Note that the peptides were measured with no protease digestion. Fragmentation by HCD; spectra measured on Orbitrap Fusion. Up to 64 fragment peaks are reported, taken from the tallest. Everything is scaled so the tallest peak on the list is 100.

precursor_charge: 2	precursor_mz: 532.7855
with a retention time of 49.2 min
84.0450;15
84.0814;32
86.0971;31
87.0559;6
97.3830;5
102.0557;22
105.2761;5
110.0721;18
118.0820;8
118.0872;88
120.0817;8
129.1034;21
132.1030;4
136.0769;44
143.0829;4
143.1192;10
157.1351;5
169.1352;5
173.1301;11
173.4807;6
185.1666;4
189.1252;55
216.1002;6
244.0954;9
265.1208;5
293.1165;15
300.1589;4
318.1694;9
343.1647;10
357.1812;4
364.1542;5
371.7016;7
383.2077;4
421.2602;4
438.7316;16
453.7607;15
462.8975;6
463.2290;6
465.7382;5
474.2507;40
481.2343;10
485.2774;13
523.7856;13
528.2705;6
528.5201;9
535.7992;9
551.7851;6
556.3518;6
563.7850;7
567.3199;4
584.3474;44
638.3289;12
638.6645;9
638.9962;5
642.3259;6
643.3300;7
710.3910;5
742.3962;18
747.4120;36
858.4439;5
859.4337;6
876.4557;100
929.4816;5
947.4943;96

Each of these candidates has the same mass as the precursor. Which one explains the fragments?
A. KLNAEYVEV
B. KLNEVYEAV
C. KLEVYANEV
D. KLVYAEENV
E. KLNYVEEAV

Choice B, KLNEVYEAV. The number of matched b and y ions is 3 for A, 11 for B, 3 for C, 3 for D and 8 for E.

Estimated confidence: confident
Annotated peaks:
- 118.0872: y1
- 189.1252: y2
- 318.1694: y3
- 481.2343: y4
- 485.2774: b4
- 584.3474: b5
- 747.4120: b6
- 876.4557: b7
- 438.7316: b7²⁺
- 947.4943: b8
- 474.2507: b8²⁺
- 300.1589: y3-H2O
- 463.2290: y4-H2O
- 567.3199: b5-NH3
- 858.4439: b7-H2O
- 859.4337: b7-NH3
- 929.4816: b8-H2O
- 465.7382: b8-NH3²⁺
- 556.3518: a5
- 523.7856: p-H2O²⁺
- 216.1002: int. NE-CO
- 244.0954: int. NE
- 265.1208: int. YE-CO
- 293.1165: int. YE
- 343.1647: int. NEV
- 357.1812: int. LNE
- 364.1542: int. YEA
- 84.0450: imm. E-H2O
- 84.0814: imm. K-NH3
- 86.0971: imm. L/I
- 87.0559: imm. N
- 102.0557: imm. E
- 136.0769: imm. Y